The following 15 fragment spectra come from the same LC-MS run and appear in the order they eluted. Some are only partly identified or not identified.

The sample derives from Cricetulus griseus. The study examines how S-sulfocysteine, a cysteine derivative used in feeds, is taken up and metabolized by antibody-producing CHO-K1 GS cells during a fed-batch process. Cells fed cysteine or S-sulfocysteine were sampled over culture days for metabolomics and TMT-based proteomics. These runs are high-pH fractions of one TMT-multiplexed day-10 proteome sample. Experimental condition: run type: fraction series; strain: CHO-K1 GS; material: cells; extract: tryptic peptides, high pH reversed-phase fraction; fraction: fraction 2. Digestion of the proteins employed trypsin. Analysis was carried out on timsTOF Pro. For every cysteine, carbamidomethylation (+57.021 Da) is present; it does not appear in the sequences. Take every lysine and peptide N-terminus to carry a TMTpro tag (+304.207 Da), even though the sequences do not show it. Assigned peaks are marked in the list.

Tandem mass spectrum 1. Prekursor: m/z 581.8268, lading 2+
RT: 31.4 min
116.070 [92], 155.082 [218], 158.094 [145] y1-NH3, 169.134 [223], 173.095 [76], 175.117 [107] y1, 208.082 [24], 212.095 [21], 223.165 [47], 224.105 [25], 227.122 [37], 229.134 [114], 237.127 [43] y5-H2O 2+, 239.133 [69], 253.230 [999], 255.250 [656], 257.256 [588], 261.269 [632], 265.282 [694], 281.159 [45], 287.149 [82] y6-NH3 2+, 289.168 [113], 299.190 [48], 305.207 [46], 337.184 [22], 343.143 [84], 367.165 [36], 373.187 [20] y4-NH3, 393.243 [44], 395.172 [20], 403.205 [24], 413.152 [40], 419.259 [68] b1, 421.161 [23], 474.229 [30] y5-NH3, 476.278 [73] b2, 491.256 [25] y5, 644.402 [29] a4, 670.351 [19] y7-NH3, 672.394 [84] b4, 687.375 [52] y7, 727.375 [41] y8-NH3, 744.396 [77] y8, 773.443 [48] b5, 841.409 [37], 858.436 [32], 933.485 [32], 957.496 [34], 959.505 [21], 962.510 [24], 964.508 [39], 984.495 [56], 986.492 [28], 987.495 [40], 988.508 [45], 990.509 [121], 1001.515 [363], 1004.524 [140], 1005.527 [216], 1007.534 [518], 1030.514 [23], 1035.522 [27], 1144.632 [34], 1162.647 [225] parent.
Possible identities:
1) NGPVTAGSR - 0.75

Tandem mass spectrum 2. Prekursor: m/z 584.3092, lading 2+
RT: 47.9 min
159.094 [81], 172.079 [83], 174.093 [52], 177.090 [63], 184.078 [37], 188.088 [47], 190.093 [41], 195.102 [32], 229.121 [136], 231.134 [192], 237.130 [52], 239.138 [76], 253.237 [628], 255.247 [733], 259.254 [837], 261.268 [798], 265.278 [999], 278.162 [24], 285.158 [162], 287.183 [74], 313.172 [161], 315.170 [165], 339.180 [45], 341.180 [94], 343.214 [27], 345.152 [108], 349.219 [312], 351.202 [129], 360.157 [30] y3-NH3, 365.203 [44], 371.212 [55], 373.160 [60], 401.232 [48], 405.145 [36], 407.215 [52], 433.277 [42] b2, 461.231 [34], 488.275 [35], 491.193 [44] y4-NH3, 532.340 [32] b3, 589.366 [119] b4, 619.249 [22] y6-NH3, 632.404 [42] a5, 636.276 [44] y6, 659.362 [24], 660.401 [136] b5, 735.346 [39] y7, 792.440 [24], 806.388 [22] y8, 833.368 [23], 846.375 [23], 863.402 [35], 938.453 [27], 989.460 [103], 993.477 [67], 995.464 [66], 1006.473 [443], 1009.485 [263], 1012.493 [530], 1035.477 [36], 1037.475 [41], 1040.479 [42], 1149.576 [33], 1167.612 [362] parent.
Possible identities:
1) GAVGAMSDR - 0.75

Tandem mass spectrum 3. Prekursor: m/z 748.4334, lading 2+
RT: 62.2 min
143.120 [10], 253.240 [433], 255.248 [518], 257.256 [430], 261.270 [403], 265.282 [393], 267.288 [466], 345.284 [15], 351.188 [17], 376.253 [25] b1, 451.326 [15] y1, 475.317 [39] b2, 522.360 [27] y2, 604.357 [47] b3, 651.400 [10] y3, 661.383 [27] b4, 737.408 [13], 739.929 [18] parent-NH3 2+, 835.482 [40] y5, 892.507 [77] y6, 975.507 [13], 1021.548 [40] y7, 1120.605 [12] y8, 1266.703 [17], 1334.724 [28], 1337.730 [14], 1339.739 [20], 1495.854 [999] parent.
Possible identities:
1) AVEGPSEAK - 0.90
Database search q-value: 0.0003; Order taken from the database: P5-S6

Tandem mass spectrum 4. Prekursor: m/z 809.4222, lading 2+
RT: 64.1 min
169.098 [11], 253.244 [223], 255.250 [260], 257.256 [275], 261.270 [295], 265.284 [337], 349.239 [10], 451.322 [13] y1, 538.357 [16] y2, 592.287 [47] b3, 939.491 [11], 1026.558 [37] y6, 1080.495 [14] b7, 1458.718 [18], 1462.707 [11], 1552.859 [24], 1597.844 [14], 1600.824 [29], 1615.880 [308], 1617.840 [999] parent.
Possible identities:
1) DGN[Deamidated]SCQLSK - 0.70

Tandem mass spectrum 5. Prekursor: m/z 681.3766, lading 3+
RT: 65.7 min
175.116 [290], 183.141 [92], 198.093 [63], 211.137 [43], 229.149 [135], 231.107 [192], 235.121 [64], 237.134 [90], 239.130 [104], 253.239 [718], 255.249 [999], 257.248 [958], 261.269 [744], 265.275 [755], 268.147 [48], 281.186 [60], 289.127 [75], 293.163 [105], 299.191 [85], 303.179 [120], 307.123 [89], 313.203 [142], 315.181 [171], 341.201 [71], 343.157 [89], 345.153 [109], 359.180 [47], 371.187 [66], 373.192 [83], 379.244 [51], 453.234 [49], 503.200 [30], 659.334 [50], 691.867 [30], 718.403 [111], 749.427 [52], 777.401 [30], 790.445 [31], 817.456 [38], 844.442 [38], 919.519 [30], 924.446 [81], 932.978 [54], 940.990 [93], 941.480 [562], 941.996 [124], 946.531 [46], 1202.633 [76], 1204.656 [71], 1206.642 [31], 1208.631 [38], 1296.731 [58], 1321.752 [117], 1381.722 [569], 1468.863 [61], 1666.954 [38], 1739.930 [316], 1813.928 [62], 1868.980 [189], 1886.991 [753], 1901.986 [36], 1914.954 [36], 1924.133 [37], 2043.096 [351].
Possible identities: no confident match

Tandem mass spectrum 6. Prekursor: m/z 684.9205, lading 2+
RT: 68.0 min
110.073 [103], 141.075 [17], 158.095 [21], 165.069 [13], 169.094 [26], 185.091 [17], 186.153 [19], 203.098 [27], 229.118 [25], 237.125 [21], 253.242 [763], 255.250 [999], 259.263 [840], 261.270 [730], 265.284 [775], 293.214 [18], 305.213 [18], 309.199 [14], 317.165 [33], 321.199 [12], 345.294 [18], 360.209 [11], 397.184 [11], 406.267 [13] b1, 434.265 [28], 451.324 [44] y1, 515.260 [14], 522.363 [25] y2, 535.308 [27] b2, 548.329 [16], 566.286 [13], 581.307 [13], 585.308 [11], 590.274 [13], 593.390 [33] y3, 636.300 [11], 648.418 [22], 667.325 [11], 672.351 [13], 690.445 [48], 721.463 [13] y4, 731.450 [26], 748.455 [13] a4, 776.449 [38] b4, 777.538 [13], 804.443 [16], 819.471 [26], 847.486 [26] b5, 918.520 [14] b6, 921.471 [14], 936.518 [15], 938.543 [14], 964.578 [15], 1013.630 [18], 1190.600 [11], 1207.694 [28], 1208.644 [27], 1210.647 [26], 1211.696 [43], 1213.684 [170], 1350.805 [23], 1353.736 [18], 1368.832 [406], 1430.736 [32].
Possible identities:
1) TELQAAK - 0.75

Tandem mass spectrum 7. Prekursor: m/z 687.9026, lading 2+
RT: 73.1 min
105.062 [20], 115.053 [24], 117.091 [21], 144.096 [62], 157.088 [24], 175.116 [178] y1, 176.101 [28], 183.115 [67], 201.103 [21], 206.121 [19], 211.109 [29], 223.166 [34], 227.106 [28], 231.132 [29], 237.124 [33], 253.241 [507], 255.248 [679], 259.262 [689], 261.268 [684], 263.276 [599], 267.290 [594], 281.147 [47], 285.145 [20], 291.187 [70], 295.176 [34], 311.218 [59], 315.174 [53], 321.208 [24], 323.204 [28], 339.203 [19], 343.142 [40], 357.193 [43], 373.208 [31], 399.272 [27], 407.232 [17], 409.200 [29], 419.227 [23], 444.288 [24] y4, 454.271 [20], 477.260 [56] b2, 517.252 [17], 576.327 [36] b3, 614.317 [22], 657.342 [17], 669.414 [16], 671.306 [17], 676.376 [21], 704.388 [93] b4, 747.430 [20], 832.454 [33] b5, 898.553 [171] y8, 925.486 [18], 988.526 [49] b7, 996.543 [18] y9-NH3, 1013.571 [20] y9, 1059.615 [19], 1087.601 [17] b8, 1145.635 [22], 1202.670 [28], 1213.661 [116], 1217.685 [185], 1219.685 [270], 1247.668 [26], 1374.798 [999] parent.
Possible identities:
1) GDVQQVGVIR - 0.90
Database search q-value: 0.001; Order taken from the database: none

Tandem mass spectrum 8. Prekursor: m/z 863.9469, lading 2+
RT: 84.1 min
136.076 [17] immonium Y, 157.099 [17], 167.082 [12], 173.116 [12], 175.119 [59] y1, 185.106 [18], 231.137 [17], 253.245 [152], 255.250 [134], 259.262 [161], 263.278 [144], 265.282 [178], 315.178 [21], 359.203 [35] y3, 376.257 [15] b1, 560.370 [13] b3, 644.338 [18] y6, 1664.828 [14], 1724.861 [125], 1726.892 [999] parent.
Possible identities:
1) AAISYTGDVADPSR - 0.85
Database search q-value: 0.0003; Organism: Cricetulus griseus; Order taken from the database: A2-I3, S4-D8, V9-D11, P12-S13

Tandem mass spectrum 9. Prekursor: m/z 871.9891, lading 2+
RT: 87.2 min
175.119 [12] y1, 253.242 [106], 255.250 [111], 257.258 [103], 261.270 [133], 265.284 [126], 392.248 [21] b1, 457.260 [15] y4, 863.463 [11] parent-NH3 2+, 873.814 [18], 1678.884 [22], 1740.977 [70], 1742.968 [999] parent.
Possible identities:
1) SPNTQVEILPQGR - 0.90
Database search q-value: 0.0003; Organism: Cricetulus griseus; Order taken from the database: P2-L9, P10-G12

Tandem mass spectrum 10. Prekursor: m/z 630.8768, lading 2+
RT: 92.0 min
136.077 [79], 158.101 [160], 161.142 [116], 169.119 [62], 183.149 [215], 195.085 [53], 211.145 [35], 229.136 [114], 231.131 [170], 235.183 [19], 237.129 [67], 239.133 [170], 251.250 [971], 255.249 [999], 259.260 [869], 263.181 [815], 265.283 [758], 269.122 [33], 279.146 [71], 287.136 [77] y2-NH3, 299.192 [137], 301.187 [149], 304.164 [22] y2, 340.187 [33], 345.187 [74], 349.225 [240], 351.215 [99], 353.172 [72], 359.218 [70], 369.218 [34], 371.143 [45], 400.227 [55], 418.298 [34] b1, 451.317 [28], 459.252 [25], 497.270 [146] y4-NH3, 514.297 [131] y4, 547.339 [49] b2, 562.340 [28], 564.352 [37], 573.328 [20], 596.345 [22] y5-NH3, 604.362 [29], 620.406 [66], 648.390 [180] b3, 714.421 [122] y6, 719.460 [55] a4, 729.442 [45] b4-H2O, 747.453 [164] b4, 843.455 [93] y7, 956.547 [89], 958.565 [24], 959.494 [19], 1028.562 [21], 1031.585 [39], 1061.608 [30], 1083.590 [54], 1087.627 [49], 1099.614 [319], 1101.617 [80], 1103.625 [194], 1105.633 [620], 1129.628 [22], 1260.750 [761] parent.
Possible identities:
1) LETVPLER - 0.60

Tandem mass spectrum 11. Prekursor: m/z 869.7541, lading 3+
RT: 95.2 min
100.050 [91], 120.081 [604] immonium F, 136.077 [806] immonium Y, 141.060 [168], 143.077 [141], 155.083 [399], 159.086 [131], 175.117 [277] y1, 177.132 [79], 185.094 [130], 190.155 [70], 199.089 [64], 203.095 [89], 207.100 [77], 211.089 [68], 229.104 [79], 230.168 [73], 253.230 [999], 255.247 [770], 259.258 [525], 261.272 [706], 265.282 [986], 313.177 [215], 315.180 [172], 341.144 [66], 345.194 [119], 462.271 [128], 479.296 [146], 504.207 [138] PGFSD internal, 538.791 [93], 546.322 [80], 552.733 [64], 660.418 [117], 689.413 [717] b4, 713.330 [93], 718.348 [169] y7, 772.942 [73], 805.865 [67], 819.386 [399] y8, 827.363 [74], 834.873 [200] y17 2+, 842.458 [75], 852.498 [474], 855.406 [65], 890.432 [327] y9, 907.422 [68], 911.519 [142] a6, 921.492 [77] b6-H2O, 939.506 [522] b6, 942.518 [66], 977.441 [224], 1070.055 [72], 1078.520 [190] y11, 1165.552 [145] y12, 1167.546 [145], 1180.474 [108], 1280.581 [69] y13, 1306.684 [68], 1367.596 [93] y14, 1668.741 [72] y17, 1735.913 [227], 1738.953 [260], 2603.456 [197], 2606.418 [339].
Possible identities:
1) SSPLYSPGFSDSTSATTENAAGR - 0.90
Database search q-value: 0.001; Order taken from the database: S1-L4, Y5-S6, P7-F9, T13-S14, T17-G22

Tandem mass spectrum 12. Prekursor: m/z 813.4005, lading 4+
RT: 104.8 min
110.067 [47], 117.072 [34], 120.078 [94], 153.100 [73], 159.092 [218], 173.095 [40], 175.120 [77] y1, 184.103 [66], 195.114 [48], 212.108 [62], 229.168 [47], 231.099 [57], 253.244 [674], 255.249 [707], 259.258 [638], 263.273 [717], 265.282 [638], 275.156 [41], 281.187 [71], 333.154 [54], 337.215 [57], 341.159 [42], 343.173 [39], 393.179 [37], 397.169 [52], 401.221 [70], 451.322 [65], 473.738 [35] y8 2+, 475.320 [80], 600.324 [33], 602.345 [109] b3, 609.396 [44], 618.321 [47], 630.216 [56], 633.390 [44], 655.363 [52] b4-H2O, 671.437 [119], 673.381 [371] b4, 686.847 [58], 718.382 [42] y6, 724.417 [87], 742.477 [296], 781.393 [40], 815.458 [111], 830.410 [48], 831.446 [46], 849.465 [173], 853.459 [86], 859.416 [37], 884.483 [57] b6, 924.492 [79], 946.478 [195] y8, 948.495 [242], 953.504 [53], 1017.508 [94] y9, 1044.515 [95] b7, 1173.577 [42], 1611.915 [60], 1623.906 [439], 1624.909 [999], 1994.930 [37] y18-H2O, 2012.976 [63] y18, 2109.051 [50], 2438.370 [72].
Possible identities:
1) PAEAPNCPPPPQTLENSEAPMSQLQSR - 0.90
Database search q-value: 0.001; Order taken from the database: P1-E3, P5-N6, P10-E18, P20-M21, S22-S26

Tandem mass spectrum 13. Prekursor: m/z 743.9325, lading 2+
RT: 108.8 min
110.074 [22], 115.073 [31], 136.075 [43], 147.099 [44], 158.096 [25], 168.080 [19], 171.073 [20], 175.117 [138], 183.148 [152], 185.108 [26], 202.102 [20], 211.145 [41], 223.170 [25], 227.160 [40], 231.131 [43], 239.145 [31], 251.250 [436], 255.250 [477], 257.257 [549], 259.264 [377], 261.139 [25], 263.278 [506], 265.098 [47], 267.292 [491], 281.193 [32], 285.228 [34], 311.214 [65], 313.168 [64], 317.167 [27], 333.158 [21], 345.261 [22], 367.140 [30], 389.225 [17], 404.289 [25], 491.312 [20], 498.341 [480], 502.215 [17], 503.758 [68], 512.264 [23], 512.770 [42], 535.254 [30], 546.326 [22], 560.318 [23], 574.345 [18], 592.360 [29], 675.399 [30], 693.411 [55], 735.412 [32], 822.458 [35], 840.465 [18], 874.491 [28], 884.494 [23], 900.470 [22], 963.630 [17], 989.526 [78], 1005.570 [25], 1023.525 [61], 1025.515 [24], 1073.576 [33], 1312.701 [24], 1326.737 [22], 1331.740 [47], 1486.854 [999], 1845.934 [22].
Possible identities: unidentified

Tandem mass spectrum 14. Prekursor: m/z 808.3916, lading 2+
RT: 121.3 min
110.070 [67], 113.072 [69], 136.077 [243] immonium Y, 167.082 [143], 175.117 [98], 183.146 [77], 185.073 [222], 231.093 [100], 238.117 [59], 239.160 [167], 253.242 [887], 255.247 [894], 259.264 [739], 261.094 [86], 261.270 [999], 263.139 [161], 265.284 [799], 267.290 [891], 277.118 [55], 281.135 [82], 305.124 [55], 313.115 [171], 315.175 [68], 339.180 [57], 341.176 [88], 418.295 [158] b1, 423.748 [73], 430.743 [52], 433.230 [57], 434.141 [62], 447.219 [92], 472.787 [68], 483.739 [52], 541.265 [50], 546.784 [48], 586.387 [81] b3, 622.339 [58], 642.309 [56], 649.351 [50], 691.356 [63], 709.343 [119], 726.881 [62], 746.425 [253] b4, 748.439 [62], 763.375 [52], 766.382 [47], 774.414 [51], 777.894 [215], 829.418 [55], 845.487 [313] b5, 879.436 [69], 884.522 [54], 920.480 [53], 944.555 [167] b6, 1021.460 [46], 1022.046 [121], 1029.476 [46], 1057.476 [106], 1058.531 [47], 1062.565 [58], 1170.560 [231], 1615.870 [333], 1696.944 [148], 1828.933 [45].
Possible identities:
1) LPACVVDCGTGY - 0.65

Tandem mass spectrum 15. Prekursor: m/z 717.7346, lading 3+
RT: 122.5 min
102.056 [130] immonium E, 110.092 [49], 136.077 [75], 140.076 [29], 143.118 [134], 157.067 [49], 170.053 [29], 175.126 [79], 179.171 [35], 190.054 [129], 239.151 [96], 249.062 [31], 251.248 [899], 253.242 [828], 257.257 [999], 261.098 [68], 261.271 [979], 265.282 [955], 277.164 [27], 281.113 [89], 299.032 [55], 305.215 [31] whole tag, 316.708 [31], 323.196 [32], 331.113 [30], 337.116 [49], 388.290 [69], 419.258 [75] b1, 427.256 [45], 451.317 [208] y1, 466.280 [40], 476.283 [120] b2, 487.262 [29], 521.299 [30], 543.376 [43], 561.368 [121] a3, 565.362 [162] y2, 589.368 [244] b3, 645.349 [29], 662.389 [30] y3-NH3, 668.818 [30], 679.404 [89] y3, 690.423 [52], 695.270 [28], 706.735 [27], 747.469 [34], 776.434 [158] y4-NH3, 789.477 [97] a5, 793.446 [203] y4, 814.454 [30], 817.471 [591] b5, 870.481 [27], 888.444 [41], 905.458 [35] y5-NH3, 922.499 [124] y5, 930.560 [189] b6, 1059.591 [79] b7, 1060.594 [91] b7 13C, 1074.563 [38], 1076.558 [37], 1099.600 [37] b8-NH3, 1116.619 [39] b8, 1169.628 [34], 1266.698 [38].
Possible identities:
1) NGIEVIEGLENNNK - 0.99
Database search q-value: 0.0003; Organism: Cricetulus griseus; Order taken from the database: E4-V5